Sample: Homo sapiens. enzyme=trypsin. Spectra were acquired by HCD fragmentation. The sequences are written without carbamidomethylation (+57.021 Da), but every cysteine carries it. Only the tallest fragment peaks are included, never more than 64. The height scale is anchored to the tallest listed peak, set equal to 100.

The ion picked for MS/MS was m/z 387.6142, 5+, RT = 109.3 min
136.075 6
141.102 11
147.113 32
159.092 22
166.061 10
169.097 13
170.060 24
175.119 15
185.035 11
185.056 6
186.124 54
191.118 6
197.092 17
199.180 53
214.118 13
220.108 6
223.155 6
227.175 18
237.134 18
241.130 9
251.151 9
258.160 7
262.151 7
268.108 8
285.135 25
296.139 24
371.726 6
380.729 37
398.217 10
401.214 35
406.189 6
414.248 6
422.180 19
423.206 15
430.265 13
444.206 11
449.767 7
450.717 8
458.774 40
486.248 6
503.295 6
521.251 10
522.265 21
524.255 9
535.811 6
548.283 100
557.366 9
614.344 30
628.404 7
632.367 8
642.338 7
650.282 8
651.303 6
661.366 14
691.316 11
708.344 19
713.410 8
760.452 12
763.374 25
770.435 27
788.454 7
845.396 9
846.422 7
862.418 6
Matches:
1) NVWVHLDGPGVTRPMKK (very likely, 90%)
Mods: none
Chemical formula: C87H140N26O22S
Monoisotopic mass: 1933.0356 Da
Precursor error: -0.5 ppm
Matched intensity: 27%
From protein: Coagulation factor XIII A chain (F13A1, P00488)
Position in protein: 663-679
Taxon: Homo sapiens
Peaks accounted for:
m/z 147.113: y1+
m/z 159.092: immonium W
m/z 186.124: a2+
m/z 197.092: b2-NH3+
m/z 214.118: b2+
m/z 371.726: y6-H2O++
m/z 380.729: y6++
m/z 414.248: int. GVTR
m/z 430.265: y7++
m/z 449.767: y8-H2O++
m/z 458.774: y8++
m/z 486.248: int. TRPM
m/z 535.811: y10++
m/z 760.452: y6+
m/z 846.422: b7-H2O+